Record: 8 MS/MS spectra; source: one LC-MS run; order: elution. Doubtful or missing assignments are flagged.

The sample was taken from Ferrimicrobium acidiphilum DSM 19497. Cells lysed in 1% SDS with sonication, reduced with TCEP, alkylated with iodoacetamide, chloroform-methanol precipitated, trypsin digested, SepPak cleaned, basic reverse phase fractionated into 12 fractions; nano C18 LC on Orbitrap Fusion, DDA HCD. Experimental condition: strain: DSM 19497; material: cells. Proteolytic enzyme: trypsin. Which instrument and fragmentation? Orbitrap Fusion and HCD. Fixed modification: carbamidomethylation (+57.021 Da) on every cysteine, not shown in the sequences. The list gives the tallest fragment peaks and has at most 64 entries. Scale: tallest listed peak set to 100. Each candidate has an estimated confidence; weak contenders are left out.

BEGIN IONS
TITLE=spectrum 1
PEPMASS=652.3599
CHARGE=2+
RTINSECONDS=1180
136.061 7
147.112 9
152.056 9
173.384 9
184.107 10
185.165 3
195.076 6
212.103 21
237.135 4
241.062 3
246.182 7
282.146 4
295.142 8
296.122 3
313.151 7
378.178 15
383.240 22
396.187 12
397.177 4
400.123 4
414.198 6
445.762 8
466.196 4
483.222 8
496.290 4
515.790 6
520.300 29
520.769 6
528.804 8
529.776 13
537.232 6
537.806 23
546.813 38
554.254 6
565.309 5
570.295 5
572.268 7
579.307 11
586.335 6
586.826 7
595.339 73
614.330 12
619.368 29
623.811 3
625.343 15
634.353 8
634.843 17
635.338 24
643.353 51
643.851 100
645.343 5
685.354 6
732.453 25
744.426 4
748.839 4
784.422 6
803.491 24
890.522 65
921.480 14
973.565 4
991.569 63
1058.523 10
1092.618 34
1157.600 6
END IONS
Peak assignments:
147.112	y1
184.107	a2
195.076	b2-NH3
212.103	b2
237.135	int VH
246.182	y2
295.142	b3-H2O
296.122	b3-NH3
313.151	b3
383.240	y3
396.187	b4-H2O
414.198	b4
445.762	y8²⁺
483.222	b5-H2O
496.290	y9²⁺
520.300	y4
520.769	b10-H2O²⁺
529.776	b10²⁺
537.806	y10-H2O²⁺
546.813	y10²⁺
554.254	b6-H2O
572.268	b6
579.307	b11²⁺
586.335	y11-H2O²⁺
586.826	y11-NH3²⁺
595.339	y11²⁺
619.368	y5
643.353	parent-H2O²⁺
643.851	parent-NH3²⁺
685.354	b7
732.453	y6
784.422	b8
803.491	y7
890.522	y8
921.480	b9
973.565	y9-H2O
991.569	y9
1092.618	y10
1157.600	b11
Likeliest peptide: NPTTSAIVHHVK
Match confidence: firm
From protein: NADH-quinone oxidoreductase subunit M (nuoM, A0A0D8FWL1)
Residues whose order the peaks leave open: none

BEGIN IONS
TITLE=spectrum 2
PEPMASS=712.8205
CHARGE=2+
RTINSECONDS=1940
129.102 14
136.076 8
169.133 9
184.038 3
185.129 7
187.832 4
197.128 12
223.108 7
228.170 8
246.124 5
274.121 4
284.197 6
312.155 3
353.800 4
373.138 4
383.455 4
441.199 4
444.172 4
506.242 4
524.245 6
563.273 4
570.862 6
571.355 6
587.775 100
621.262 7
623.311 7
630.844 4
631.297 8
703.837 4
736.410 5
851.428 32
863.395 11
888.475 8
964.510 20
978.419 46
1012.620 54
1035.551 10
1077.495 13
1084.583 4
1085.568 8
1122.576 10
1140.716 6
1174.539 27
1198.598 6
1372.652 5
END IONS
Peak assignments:
136.076	imm. Y
169.133	int PV-CO
197.128	int PV
223.108	a2
312.155	int PVD
441.199	int PVDE
506.242	y3
587.775	y9²⁺
621.262	y4
631.297	y10²⁺
863.395	y6
978.419	y7
1077.495	y8
1174.539	y9
Likeliest peptide: YSPVDEIDW(+15.99)ER
Match confidence: fair

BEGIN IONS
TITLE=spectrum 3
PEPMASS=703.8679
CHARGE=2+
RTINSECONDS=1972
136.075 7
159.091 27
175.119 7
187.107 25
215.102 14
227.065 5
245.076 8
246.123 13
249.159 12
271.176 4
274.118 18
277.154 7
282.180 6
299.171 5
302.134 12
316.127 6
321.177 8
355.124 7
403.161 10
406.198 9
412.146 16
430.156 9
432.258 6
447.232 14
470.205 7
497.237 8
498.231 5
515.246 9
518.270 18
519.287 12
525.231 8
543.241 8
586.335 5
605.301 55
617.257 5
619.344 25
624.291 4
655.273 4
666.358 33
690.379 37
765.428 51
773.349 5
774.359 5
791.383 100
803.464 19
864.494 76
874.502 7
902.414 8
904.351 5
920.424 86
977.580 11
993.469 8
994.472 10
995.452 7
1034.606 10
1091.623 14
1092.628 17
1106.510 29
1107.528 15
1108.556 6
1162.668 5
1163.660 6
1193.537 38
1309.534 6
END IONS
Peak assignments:
175.119	y1
227.065	b2-H2O
245.076	b2
299.171	int AGGI
355.124	b4-H2O
412.146	b5-H2O
430.156	b5
432.258	y4
515.246	a6
519.287	y5
525.231	b6-H2O
543.241	b6
624.291	b7-H2O
666.358	y6
765.428	y7
864.494	y8
977.580	y9
1034.606	y10
1091.623	y11
1092.628	y11+i
1162.668	y12
Likeliest peptide: Q(+0.98)DAGGIVVFSGTVR
Match confidence: firm
From protein: Molybdopterin synthase catalytic subunit 1 (moaE1, A0A0D8FUN6)
Residues whose order the peaks leave open: Q1-D2, G11-V13

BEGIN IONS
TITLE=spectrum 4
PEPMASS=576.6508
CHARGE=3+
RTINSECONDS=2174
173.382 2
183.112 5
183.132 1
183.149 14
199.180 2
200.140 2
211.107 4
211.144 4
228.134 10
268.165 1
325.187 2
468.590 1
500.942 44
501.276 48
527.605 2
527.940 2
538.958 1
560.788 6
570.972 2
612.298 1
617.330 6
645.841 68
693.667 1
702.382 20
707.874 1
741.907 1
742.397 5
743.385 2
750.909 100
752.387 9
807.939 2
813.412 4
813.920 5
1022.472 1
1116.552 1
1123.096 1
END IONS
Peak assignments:
183.149	int PI-CO
200.140	a2
211.107	b2-NH3
211.144	int PI
228.134	b2
268.165	int PIG
325.187	b3
468.590	y12³⁺
500.942	y13³⁺
501.276	y13³⁺+i
538.958	y14³⁺
560.788	y9²⁺
570.972	parent-NH3³⁺
617.330	y10²⁺
645.841	y11²⁺
702.382	y12²⁺
741.907	y13-H2O²⁺
742.397	y13-NH3²⁺
750.909	y13²⁺
Likeliest peptide: LNPIGINCIRPFGTR
Match confidence: good
From protein: Phage tail sheath protein (FEAC_28460, A0A0D8FR14)
Residues whose order the peaks leave open: N7-R15

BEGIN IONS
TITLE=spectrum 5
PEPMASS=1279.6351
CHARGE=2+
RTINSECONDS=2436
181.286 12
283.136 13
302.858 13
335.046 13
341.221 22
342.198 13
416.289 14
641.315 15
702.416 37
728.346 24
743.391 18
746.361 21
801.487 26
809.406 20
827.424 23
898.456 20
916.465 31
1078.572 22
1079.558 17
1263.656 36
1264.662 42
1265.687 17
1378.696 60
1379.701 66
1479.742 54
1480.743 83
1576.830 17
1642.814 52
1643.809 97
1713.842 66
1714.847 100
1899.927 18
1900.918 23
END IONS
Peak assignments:
342.198	b3
416.289	y4
641.315	b6-H2O
702.416	y7
728.346	b7-H2O
746.361	b7
801.487	y8
827.424	b8-H2O
898.456	b9-H2O
916.465	b9
1079.558	y10
1264.662	y12
1378.696	y13
1379.701	y13+i
1479.742	y14
1480.743	y14+i
1642.814	y15
1643.809	y15+i
1713.842	y16
1714.847	y16+i
1899.927	y18
1900.918	y18+i
Likeliest peptide: N(+0.98)LLTSESVAYTNGQN(+0.98)YVNATGLVK
Match confidence: tentative
Other possibilities: N(+0.98)LLTSESVAYTN(+0.98)GQNYVNATGLVK - speculative; N(+0.98)LLTSESVAYTNGQ(+0.98)NYVNATGLVK - speculative
The site of the modification is ambiguous.
From protein: Type II secretion system protein G (epsG, A0A0D8FU61)

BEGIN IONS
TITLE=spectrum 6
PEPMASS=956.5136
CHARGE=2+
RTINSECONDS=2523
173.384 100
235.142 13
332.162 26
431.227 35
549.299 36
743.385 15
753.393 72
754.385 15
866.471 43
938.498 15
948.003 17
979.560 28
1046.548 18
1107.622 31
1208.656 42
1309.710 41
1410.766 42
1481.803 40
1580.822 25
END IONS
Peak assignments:
332.162	b2
431.227	b3
549.299	y5
753.393	y7
866.471	y8
948.003	parent-NH3²⁺
979.560	y9
1046.548	b9
1107.622	y10
1208.656	y11
1309.710	y12
1410.766	y13
1481.803	y14
Likeliest peptide: LW(+31.99)VATTTQLLGFSSSLR
Match confidence: good
From protein: Uncharacterized protein (FEAC_30370, A0A0D8FPM5)
Residues whose order the peaks leave open: L1-W2, G11-F12, S13-R17

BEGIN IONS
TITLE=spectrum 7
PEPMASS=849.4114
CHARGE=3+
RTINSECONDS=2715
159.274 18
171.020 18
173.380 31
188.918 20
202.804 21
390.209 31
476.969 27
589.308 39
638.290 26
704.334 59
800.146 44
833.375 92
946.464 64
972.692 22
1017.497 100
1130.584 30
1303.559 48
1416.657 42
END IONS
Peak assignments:
390.209	y3
589.308	y5
638.290	b6
704.334	y6
833.375	y7
946.464	y8
1017.497	y9
1130.584	y10
1303.559	b11
1416.657	b12
Likeliest peptide: FAAYGQPYFEELIALEDAQSQR
Match confidence: good
From protein: Galactose-1-phosphate uridylyltransferase (FEAC_00740, A0A0D8FYY5)
Residues whose order the peaks leave open: F1-Q6, P7-E11, A18-Q19, S20-R22

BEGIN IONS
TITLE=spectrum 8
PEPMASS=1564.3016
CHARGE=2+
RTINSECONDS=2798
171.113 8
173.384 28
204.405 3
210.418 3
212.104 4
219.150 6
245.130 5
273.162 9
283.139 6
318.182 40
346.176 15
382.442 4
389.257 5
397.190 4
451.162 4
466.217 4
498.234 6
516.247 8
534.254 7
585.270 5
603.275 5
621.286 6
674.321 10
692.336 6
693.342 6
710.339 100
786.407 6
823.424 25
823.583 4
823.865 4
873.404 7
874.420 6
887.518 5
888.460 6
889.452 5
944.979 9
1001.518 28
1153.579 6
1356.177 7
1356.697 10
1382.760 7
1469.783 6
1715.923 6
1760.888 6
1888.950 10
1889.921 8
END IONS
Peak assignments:
171.113	b2
212.104	int PN
245.130	int PF
283.139	int PNA
318.182	b3
346.176	int PFT
466.217	y5
534.254	int PFTST
621.286	int PFTSTS
692.336	y7-H2O
710.339	y7
786.407	b8
823.424	y8
1356.177	y26²⁺
Likeliest peptide: AVFVPNASYSGPVKPSLSQFVELPFTSTSA
Match confidence: tentative